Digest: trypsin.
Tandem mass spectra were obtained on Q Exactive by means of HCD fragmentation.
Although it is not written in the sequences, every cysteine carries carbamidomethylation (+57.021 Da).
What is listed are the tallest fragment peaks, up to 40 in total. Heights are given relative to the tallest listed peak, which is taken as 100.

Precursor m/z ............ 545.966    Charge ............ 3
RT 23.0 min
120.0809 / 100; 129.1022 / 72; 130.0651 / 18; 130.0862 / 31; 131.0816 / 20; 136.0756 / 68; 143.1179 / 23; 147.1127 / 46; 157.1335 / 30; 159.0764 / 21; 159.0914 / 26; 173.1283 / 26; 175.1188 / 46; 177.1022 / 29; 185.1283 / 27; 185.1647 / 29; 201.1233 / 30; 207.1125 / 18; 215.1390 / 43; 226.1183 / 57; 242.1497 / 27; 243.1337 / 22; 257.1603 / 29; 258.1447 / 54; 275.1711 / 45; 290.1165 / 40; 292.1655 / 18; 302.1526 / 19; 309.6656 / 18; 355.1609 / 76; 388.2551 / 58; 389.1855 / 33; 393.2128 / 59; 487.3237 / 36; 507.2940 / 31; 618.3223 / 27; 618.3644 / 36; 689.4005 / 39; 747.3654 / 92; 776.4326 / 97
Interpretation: KYTPQEISAMVLQK
Confidence: very strong, 99%
Mods: none; Chemical formula: C73H122N18O22S; Calculated mass: 1634.8702 Da; Matched intensity: 77%; Cleavages seen: 11 of 13; Neutral mass: 1634.876 Da; Order not fixed by the main ion series: K1-Y2, P4-Q5
Fragment matches:
129.1022  y1-H2O
130.0862  y1-NH3
131.0816  int(SA-CO)
136.0756  imm. Y
147.1127  y1
159.0764  int(SA)
173.1283  int(IS-CO)
201.1233  int(IS)
215.1390  int(EI-CO)
226.1183  int(PQ)
242.1497  int(LQ)
243.1337  int(EI)
257.1603  y2-H2O
258.1447  y2-NH3
275.1711  y2
290.1165  int(SAM)
292.1655  b2
302.1526  int(AMV)
309.6656  b5++
355.1609  int(PQE)
388.2551  y3
389.1855  int(SAMV)
393.2128  b3
487.3237  y4
618.3223  b5
618.3644  y5
689.4005  y6
747.3654  b6
776.4326  y7